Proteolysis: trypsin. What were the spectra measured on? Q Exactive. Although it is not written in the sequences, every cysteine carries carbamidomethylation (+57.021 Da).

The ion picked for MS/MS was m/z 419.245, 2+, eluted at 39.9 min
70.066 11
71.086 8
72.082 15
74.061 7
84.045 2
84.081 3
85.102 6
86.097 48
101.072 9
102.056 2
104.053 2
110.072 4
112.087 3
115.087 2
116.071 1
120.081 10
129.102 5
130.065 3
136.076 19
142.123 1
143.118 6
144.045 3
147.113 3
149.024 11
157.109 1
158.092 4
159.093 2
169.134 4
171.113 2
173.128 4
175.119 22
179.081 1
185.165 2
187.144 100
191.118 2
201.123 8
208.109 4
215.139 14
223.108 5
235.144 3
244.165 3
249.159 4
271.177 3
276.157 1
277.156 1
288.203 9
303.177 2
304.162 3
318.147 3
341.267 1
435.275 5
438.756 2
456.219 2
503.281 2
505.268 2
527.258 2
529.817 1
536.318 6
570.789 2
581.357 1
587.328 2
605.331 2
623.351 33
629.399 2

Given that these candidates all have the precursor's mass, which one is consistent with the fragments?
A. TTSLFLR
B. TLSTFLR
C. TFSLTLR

B fits best. Matched b and y fragment ions: 3 for A, 6 for B and 2 for C.

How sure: near certain, 99%
Fragment annotation:
- 74.061: a1
- 86.097: imm. L/I
- 112.087: imm. R-NH3
- 120.081: imm. F
- 157.109: y1-H2O
- 158.092: y1-NH3
- 173.128: LS-CO internal
- 175.119: y1
- 187.144: a2
- 201.123: LS internal
- 215.139: b2
- 271.177: y2-NH3
- 288.203: y2
- 303.177: y5-H2O 2+
- 435.275: y3
- 536.318: y4
- 623.351: y5